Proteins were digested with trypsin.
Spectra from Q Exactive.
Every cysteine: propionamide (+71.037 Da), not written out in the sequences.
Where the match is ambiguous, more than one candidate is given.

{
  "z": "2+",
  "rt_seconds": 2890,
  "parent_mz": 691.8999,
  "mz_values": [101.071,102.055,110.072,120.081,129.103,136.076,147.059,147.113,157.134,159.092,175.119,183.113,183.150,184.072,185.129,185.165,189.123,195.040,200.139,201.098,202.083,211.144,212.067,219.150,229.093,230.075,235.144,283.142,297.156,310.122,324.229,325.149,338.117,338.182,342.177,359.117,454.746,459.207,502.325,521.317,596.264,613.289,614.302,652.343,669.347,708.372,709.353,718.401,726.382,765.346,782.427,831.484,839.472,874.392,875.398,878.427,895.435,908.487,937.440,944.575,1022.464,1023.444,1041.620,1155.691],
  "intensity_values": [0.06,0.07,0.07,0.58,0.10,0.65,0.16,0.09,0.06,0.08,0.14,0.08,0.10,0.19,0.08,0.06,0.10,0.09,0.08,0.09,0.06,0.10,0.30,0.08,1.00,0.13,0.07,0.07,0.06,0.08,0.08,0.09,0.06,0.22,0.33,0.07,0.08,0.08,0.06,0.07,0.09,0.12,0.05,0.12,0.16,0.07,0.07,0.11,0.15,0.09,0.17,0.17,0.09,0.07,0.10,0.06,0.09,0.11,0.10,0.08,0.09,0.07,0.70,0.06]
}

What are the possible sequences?
NNLPLLSEELLK
Certainty: confident, 99%

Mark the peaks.
229.093 b2, 1041.620 y9, 342.177 b3, 212.067 b2-NH3, 831.484 y7, 669.347 int. PLLSEE, 718.401 y6, 129.103 y1-H2O, 147.113 y1, 201.098 a2, 325.149 b3-NH3, 944.575 y8, 459.207 int. LSEE, 324.229 int. LPL, 102.055 Imm-E, 521.317 y9++, 502.325 y4